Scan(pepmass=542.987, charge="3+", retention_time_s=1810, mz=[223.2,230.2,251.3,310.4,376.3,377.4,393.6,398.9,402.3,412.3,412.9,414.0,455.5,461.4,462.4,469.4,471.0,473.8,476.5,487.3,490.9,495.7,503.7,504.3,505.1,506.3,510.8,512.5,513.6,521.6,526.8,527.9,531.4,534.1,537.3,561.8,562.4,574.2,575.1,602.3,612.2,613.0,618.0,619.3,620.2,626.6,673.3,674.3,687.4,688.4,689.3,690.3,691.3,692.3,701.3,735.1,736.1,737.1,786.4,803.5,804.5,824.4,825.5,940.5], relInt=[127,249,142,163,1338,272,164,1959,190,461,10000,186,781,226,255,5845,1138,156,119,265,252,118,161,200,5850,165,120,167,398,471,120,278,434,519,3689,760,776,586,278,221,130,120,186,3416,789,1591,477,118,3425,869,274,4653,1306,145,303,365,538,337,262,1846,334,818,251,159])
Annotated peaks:
376.3 y1
619.3 y3
690.3 y4
803.5 y5
940.5 y6
471.0 y6^2+
574.2 b3
687.4 b4
824.4 b5
412.9 b5^2+
469.4 b6^2+
561.8 b8^2+
626.6 b9^2+
487.3 y2-H2O
602.3 y3-NH3
673.3 y4-NH3
786.4 y5-NH3
505.1 b7^2+ or y2
537.3 p-H2O^3+
377.4 y1 M+1
575.1 b3 M+1
620.2 y3 M+1
674.3 y4-NH3 M+1
688.4 b4 M+1
691.3 y4 M+1
804.5 y5 M+1
825.5 b5 M+1
Likeliest peptide: (tmt)-AC(cam)LLHLANEK(tmt)
Match confidence: 99%
Other candidates: none close
Mods: a TMT 6/10/11-plex tag on the N-terminus, carbamidomethylation on C2 and a TMT 6/10/11-plex tag on K10
Molecular formula: C66[13C]8H125N17[15N]2O19S
Calculated mass: 1625.9329 Da
Share of listed intensity explained: 81%
Backbone bonds with an ion: 7 of 9
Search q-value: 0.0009
Protein: Condensin complex subunit 2 (NCAPH, Q15003)
Residues: 713-722
Organism: Homo sapiens
Precursor neutral mass: 1625.939 Da
Termini: one end was not made by the enzyme
Order not shown by the fragments: A1-L3

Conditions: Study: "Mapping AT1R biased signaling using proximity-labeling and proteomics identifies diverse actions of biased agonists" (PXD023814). Organism: Homo sapiens. Cleaved with trypsin. MS/MS fragmentation: CID. Expect fragment mass errors of up to 0.5 m/z.